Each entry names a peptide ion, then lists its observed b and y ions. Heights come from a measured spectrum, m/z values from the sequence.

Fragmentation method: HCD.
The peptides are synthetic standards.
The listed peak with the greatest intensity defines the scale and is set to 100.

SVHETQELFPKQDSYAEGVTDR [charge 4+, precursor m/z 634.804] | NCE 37
175.12	43	y1+
187.11	1	b2+
245.63	2	y4++
290.15	12	y2+
324.17	21	b3+
391.19	53	y3+
406.18	3	b7++
453.21	19	b4+
490.26	18	y4+
538.26	12	y14+++
547.28	100	y5+
554.26	11	b5+
676.33	53	y6+
682.32	11	b6+
684.82	2	y12++
712.86	2	b12++
733.35	2	y13++
738.35	6	y19+++
747.36	30	y7+
770.38	3	b13++
806.88	1	y14++
811.36	40	b7+
813.89	3	b14++
910.43	3	y8+
924.44	32	b8+
997.46	1	y9+
1071.51	27	b9+
1073.51	4	b19++
1112.49	2	y10+
1240.54	3	y11+

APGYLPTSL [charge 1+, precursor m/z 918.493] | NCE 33
132.10	1	y1+
169.10	10	b2+
219.13	12	y2+
226.12	20	b3+
320.18	12	y3+
389.18	62	b4+
417.23	100	y4+
502.27	52	b5+
530.32	22	y5+
599.32	3	b6+
700.37	2	b7+
787.40	1	b8+
847.46	5	y8+

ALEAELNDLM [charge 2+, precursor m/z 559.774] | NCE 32
150.06	100	y1+
185.13	40	b2+
263.14	15	y2+
314.17	31	b3+
385.21	19	b4+
514.25	44	b5+
627.33	17	b6+
741.38	5	b7+
856.40	34	b8+

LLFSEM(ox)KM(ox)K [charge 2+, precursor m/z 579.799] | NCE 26
147.11	6	y1+
227.18	52	b2+
294.15	7	y2+
374.24	6	b3+
393.18	4	y6++
422.24	3	y3+
461.28	2	b4+
466.71	100	y7++
523.26	36	y8++
569.28	7	y4+
590.32	1	b5+
698.32	7	y5+
737.35	1	b6+
785.35	34	y6+
865.45	4	b7+
932.42	70	y7+
1012.48	4	b8+
1045.51	2	y8+

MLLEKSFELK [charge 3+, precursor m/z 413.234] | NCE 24
147.11	25	y1+
245.13	18	b2+
260.20	23	y2+
312.17	1	y5++
376.22	8	y6++
389.24	4	y3+
440.74	12	y7++
487.26	1	b4+
497.28	100	y8++
536.31	7	y4+
546.29	3	b9++
553.83	86	y9++
623.34	19	y5+
751.43	22	y6+
880.48	20	y7+
993.56	2	y8+

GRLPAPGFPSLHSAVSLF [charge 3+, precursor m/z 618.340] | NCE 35
166.09	100	y1+
214.13	7	b2+
279.17	12	y2+
296.68	2	b6++
325.19	4	b7++
327.21	7	b3+
398.73	5	b8++
424.27	1	b4+
447.25	1	b9++
490.77	3	b10++
495.30	28	b5+
547.31	5	b11++
592.36	1	b6+
615.84	36	b12++
649.38	27	b7+
659.36	45	b13++
679.86	2	y13++
694.88	30	b14++
744.41	17	b15++
787.93	8	b16++
796.45	42	b8+
844.47	1	b17++
893.50	3	b9+
980.53	10	b10+
1057.57	4	y10+
1093.62	34	b11+
1230.67	4	b12+

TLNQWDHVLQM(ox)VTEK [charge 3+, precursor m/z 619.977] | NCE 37
147.11	80	y1+
215.14	85	b2+
276.16	36	y2+
312.16	5	y5++
329.18	10	b3+
377.20	100	y3+
457.24	4	b4+
476.27	30	y4+
550.79	20	y9++
608.31	7	y10++
623.31	21	y5+
643.32	5	b5+
701.35	14	y11++
751.37	23	y6+
765.37	10	y12++
822.40	19	y13++
864.45	48	y7+
895.41	6	b7+
963.52	23	y8+
1100.58	15	y9+
1215.60	7	y10+
1401.68	6	y11+

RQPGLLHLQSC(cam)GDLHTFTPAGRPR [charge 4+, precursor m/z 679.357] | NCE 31
175.12	10	y1+
272.17	7	y2+
285.17	10	b2+
327.20	13	y6++
401.74	100	b7++
458.28	36	b8++
501.78	10	y9++
522.31	34	b9++
552.33	17	b5+
565.83	6	b10++
570.31	15	y10++
571.63	23	b15+++
605.31	17	b16+++
626.85	51	y11++
638.32	16	y17+++
653.38	51	y6+
665.41	81	b6+
684.01	23	y18+++
688.01	8	b18+++
712.87	12	y13++
731.86	46	b13++
754.43	15	y7+
788.41	25	b14++
792.89	16	y14++
802.47	28	b7+
836.40	62	y15++
856.94	13	b15++
900.43	58	y16++
956.98	47	y17++

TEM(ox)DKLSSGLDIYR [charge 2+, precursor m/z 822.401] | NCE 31
175.12	22	y1+
231.10	13	b2+
338.18	9	y2+
378.13	8	b3+
451.27	32	y3+
493.16	12	b4+
566.29	9	y4+
576.32	11	y10++
621.25	7	b5+
633.84	4	y11++
679.38	4	y5+
707.36	42	y12++
734.34	17	b6+
735.35	5	b13++
736.40	15	y6+
771.88	18	y13++
823.43	35	y7+
910.46	100	y8+
1023.55	71	y9+
1151.64	18	y10+
1193.54	6	b11+
1266.67	18	y11+

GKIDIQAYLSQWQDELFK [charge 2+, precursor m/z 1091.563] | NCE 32
147.11	17	y1+
186.12	69	b2+
294.18	52	y2+
299.21	45	b3+
407.27	30	y3+
414.23	100	b4+
527.32	71	b5+
536.31	37	y4+
651.33	34	y5+
655.38	33	b6+
726.41	40	b7+
766.40	1	b13++
779.39	27	y6+
823.91	3	b14++
889.48	35	b8+
944.98	1	b16++
965.47	40	y7+
1002.56	32	b9+
1089.59	10	b10+
1093.53	17	y8+
1180.56	69	y9+
1217.65	10	b11+
1293.65	42	y10+
1403.73	7	b12+
1456.71	37	y11+
1527.75	30	y12+
1531.79	1	b13+
1646.82	1	b14+
1655.81	14	y13+
1768.89	5	y14+
1883.92	2	y15+

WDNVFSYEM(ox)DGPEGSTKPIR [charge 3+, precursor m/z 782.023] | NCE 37
175.12	37	y1+
288.20	6	y2+
302.11	50	b2+
379.73	6	y7++
385.26	100	y3+
416.16	48	b3+
444.25	5	y8++
492.78	9	y9++
513.35	14	y4+
515.22	6	b4+
521.29	32	y10++
614.40	23	y5+
652.32	12	y12++
701.43	17	y6+
716.84	13	y13++
758.45	76	y7+
798.37	7	y14++
841.89	16	y15++
887.49	20	y8+
915.42	13	y16++
984.55	54	y9+
1041.57	92	y10+
1079.49	6	y19++
1156.60	44	y11+
1303.63	10	y12+
1432.67	5	y13+